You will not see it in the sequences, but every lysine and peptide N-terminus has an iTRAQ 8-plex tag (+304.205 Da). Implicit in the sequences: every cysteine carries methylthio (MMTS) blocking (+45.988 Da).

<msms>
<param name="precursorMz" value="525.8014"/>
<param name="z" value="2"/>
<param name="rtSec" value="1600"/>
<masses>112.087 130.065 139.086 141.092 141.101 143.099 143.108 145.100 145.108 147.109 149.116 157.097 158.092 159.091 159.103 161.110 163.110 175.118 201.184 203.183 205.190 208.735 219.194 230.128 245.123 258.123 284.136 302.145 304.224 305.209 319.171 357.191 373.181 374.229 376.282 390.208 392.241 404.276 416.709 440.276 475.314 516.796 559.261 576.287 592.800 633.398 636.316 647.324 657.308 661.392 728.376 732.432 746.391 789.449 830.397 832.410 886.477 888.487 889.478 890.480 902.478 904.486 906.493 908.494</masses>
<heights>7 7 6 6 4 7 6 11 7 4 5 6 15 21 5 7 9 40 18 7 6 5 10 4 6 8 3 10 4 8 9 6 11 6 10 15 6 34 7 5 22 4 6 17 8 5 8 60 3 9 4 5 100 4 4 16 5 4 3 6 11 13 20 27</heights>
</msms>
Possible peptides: {"VAWAGSR": "confident"}
Mods: only the fixed ones | Calculated monoisotopic mass: 1049.5925 Da | Bond coverage: 6 of 6
Marked peaks: 112.087 (imm R-NH3); 158.092 (y1-NH3); 159.091 (imm W); 175.118 (y1); 230.128 (internal-AW-CO); 245.123 (y2-NH3); 258.123 (internal-AW); 302.145 (y3-NH3); 319.171 (y3); 373.181 (y4-NH3); 376.282 (a1); 390.208 (y4); 404.276 (b1); 475.314 (b2); 516.796 (parent-H2O++); 559.261 (y5-NH3); 576.287 (y5); 633.398 (a3); 647.324 (y6); 661.392 (b3); 732.432 (b4); 789.449 (b5)

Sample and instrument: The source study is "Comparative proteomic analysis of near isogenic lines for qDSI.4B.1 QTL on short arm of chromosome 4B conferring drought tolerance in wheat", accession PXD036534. Sample source (organism): Triticum aestivum. Conditions of this sample: strain: near-isogenic line pair qDSI.4B.1-8; material: flag leaf; time: 7 days after anthesis; fraction: 8. Digestion was done with trypsin. What were the spectra measured on? Q Exactive HF.